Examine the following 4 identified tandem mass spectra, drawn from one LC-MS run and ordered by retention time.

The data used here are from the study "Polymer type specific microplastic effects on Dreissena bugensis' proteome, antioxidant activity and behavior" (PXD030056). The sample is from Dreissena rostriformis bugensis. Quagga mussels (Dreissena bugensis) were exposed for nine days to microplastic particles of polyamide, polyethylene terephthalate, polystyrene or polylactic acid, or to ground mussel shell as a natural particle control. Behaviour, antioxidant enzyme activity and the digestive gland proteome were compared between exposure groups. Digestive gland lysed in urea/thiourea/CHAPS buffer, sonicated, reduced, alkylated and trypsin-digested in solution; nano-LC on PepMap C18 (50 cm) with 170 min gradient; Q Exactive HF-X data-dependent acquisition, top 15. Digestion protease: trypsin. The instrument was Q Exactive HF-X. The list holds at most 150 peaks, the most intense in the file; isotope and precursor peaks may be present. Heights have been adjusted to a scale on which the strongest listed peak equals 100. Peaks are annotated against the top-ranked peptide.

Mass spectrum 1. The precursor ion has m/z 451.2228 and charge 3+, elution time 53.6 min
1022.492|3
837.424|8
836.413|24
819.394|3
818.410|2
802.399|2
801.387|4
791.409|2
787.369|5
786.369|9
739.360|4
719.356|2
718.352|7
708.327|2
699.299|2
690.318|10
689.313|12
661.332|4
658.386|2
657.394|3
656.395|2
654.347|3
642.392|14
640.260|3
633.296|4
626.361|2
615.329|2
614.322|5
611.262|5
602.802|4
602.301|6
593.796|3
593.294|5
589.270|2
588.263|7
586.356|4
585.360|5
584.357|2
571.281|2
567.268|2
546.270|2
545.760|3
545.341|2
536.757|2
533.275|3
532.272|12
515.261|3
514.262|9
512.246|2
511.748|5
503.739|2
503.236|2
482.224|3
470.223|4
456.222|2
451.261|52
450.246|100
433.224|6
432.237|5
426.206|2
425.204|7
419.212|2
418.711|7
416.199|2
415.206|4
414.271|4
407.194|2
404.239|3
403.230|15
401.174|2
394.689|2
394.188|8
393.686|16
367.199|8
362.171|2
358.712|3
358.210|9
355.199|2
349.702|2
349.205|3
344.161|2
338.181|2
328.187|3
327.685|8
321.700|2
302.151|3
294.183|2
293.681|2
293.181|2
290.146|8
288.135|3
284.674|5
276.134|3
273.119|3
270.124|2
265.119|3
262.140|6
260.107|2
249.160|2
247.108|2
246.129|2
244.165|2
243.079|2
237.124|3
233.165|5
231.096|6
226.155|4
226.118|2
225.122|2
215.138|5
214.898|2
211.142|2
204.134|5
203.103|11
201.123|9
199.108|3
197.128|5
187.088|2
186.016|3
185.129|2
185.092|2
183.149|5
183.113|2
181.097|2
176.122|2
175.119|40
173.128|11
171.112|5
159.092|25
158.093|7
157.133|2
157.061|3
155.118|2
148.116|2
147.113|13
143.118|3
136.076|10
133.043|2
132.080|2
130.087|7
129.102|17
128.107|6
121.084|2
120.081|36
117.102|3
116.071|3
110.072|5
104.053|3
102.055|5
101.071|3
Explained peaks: 102.06 -> Imm-E, 129.10 -> y1-H2O, 130.09 -> y1-NH3, 136.08 -> Imm-Y, 147.11 -> y1, 148.12 -> y1 iso1, 159.09 -> Imm-W, 173.13 -> a2, 183.11 -> b2-H2O, 201.12 -> b2, 204.13 -> y2, 355.20 -> PKE internal, 367.20 -> y3, 418.71 -> y7(2+), 419.21 -> y7(2+) iso1, 470.22 -> PKED internal, 482.22 -> y4, 503.24 -> y8-NH3(2+), 503.74 -> y8-NH3(2+) iso1, 511.75 -> y8(2+), 512.25 -> y8(2+) iso1, 567.27 -> y9-H2O(2+), 611.26 -> y5, 739.36 -> y6, 818.41 -> y7-H2O, 819.39 -> y7-NH3, 836.41 -> y7, 837.42 -> y7 iso1, 1022.49 -> y8
Peptide: VTEWPKEDYGK
Confidence: very high, 99%
Mods: none; Elemental formula: C62H90N14O20; Precursor error: +0.7 ppm; Matched intensity: 22%; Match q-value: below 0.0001

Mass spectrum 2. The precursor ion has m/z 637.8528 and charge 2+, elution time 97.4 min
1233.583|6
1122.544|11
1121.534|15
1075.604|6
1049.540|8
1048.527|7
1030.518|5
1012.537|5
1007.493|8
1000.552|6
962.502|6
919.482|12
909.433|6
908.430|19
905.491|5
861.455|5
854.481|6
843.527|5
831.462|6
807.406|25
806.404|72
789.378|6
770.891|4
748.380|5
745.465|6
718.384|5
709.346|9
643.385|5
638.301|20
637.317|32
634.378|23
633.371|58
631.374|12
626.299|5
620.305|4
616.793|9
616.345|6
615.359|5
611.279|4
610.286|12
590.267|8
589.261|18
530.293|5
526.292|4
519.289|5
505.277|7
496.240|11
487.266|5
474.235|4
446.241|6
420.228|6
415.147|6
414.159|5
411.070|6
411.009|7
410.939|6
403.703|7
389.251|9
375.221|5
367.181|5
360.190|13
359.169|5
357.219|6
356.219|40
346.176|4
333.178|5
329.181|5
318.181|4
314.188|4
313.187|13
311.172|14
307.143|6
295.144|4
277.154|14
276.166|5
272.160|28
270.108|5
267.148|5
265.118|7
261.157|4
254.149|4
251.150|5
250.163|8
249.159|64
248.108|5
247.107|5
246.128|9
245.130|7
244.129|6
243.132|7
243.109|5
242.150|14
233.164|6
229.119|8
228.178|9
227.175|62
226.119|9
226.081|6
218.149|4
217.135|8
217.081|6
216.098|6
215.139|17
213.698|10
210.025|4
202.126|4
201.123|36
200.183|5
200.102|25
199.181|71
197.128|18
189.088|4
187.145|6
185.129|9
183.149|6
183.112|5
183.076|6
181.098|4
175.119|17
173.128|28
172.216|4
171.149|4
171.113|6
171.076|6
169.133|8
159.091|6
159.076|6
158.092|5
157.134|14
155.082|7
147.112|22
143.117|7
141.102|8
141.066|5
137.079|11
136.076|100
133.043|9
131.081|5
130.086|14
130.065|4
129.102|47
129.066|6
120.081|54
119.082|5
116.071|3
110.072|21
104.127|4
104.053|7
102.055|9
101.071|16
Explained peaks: 101.07 -> Imm-Q, 104.05 -> Imm-M, 129.10 -> y1-H2O, 130.09 -> y1-NH3, 133.04 -> Imm-C(cam), 147.11 -> y1, 183.08 -> b2-NH3, 200.10 -> b2, 307.14 -> y2, 313.19 -> b3, 314.19 -> b3 iso1, 420.23 -> y3, 718.38 -> y6, 831.46 -> y7, 962.50 -> y8, 1075.60 -> y9
Peptide: AQIMLAVQLC[+57.0215]K
Confidence: high, 90%
Mods: carbamidomethylation on C10; Elemental formula: C55H99N15O15S2; Precursor error: +1.9 ppm; Matched intensity: 11%; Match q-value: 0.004

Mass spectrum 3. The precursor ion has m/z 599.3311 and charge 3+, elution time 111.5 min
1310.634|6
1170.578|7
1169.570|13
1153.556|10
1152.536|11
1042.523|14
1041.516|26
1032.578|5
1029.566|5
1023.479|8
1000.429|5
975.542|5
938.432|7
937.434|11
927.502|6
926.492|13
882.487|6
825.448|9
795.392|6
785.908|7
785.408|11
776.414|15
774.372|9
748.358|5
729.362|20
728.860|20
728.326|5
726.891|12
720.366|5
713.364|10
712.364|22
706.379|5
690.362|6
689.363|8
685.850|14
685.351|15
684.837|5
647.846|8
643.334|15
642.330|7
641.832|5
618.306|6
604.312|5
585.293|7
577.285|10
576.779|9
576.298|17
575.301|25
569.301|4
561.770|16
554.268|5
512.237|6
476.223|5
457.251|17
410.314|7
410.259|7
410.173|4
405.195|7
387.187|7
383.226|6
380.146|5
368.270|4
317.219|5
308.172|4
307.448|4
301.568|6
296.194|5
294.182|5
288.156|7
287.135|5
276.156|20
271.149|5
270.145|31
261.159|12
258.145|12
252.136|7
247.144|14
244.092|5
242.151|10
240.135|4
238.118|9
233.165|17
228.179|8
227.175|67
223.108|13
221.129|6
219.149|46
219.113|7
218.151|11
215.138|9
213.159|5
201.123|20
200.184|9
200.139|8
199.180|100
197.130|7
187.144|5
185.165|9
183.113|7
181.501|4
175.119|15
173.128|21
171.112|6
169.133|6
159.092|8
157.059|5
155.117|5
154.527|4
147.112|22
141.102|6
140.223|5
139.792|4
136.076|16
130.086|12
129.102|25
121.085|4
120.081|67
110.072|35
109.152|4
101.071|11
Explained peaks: 101.07 -> Imm-Q, 110.07 -> Imm-H, 129.10 -> y1-H2O, 130.09 -> y1-NH3, 147.11 -> y1, 199.18 -> a2, 200.18 -> a2 iso1, 227.18 -> b2, 228.18 -> b2 iso1, 258.15 -> y2-H2O, 276.16 -> y2, 288.16 -> y5(2+), 308.17 -> LHG internal, 387.19 -> y3-H2O, 405.20 -> y3, 575.30 -> y5, 576.78 -> y10-NH3(2+), 577.29 -> y10-NH3(2+) iso1, 585.29 -> y10(2+), 641.83 -> y11(2+), 642.33 -> y11(2+) iso1, 685.35 -> y12(2+), 685.85 -> y12(2+) iso1, 712.36 -> y6, 713.36 -> y6 iso1, 720.37 -> y13-NH3(2+), 728.86 -> y13(2+), 729.36 -> y13(2+) iso1, 776.41 -> y14-H2O(2+), 785.41 -> y14(2+), 785.91 -> y14(2+) iso1, 825.45 -> y7, 926.49 -> y8, 927.50 -> y8 iso1, 1041.52 -> y9, 1042.52 -> y9 iso1, 1152.54 -> y10-NH3, 1169.57 -> y10, 1170.58 -> y10 iso1
Peptide: ILISSLQDTLHGIEEK
Confidence: very high, 99%
Mods: none; Elemental formula: C79H134N20O27; Precursor error: -0.7 ppm; Matched intensity: 46%; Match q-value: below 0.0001

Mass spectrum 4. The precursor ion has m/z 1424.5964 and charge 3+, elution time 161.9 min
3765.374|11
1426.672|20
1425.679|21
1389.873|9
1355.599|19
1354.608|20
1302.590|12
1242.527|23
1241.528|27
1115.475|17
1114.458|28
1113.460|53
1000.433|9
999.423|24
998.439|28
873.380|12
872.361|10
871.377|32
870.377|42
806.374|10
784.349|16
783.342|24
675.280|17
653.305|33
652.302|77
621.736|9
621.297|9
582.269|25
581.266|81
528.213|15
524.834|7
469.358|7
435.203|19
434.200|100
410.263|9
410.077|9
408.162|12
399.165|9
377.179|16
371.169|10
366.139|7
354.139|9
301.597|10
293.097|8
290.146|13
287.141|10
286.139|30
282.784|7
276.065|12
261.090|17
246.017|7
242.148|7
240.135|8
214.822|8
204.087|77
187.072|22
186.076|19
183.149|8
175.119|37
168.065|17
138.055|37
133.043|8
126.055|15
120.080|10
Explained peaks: 120.08 -> Imm-F, 133.04 -> Imm-C(cam), 175.12 -> y1, 187.07 -> b2, 242.15 -> LQ internal, 261.09 -> ME internal, 276.07 -> DC[+57.0215] internal, 286.14 -> b3, 287.14 -> b3 iso1, 290.15 -> y2, 377.18 -> y3, 399.17 -> b4-H2O, 408.16 -> MEF internal, 434.20 -> y4, 435.20 -> y4 iso1, 528.21 -> b5-H2O, 581.27 -> y5, 582.27 -> y5 iso1, 652.30 -> y6, 653.31 -> y6 iso1, 675.28 -> b6-H2O, 783.34 -> y7, 784.35 -> y7 iso1, 806.37 -> b7, 870.38 -> y8, 871.38 -> y8 iso1, 998.44 -> y9, 1113.46 -> y10, 1114.46 -> y10 iso1, 1241.53 -> y11, 1242.53 -> y11 iso1, 1354.61 -> y12
Peptide: EGVMEFLLMNHPLDC[+57.0215]PIC[+57.0215]DQGGEC[+57.0215]DLQDQSMAFGSDR
Confidence: high, 90%
Mods: carbamidomethylation on C15, carbamidomethylation on C18 and carbamidomethylation on C24; Elemental formula: C176H271N49O63S6; Precursor error: -3.7 ppm; Matched intensity: 65%; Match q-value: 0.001